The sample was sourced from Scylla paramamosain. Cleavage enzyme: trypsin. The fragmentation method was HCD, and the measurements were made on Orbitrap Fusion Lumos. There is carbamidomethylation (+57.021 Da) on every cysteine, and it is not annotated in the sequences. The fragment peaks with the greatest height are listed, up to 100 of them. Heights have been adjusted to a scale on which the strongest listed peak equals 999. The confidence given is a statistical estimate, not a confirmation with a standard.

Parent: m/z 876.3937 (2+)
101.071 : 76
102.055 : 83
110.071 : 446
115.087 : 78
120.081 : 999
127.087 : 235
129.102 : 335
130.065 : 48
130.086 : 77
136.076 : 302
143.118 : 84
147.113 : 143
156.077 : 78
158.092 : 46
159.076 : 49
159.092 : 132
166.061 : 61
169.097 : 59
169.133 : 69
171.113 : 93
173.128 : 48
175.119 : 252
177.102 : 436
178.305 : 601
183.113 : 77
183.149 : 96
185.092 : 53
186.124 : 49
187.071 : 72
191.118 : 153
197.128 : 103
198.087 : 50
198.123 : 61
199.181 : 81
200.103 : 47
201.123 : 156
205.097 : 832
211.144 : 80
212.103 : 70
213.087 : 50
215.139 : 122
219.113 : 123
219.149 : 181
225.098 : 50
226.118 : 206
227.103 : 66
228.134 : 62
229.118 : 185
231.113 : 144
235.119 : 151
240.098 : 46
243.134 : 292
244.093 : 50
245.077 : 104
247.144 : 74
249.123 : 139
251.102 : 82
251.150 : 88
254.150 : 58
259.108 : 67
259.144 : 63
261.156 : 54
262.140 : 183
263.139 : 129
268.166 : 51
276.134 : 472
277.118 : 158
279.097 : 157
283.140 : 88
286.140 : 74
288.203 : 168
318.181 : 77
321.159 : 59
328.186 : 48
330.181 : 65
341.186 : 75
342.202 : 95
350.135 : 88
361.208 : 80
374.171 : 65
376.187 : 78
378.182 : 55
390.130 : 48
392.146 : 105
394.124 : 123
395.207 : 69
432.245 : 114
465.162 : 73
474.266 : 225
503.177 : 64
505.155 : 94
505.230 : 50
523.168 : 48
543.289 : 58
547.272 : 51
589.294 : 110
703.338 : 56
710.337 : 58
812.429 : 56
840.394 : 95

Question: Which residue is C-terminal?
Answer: Lysine, i.e. K.

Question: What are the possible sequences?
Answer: GFAFVEFEDYDAVDK
ID confidence: 99%

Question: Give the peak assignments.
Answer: 147.113 (y1) | 262.140 (y2) | 361.208 (y3) | 432.245 (y4) | 547.272 (y5) | 710.337 (y6) | 205.097 (b2) | 276.134 (b3) | 129.102 (y1-H2O) | 130.086 (y1-NH3) | 177.102 (a2) | 286.140 (int DAV) | 318.181 (int AFV) | 350.135 (int YDA) | 376.187 (int FVE) | 392.146 (int FED) | 394.124 (int DYD) | 465.162 (int DYDA) | 505.230 (int VEFE) | 523.168 (int EDYD) | 102.055 (imm. E) | 120.081 (imm. F) | 136.076 (imm. Y)

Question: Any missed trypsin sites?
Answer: Missed sites: 0.

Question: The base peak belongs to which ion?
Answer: mz=120.081; ion=imm. F; description=the immonium ion of phenylalanine